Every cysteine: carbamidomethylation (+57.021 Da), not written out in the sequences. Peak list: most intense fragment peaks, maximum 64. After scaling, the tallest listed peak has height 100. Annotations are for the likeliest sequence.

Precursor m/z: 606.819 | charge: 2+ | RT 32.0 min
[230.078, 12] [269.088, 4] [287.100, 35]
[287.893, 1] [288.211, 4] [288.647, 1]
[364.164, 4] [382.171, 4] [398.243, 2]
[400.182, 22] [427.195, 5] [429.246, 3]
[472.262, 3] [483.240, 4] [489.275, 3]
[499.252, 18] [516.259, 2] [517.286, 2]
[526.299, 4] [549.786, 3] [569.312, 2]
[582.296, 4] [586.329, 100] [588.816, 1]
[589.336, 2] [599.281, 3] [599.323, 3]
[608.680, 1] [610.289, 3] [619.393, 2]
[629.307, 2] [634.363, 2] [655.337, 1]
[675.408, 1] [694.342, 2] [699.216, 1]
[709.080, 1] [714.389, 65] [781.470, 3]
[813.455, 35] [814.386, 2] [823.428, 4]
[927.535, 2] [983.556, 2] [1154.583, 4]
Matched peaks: y5 586.329 | y6 714.389 | y7 813.455 | b4 400.182 | b5 499.252 | b4-H2O 382.171
Proposed sequence: NGLDVQDPARK (fair) / NGLDVQPDARK (speculative) / NGDLVQDPARK (speculative)
The peaks leave doubt about the order of one residue pair.
Precursor neutral mass: 1211.623 Da

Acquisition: The sample comes from Arabidopsis thaliana. Recorded for this sample: material: flower buds; treatment: pull-down with RFP-Trap; extract: formaldehyde cross-linked RFP-Trap immunoprecipitate. Digestion of the proteins employed trypsin. Acquired on timsTOF Pro 2.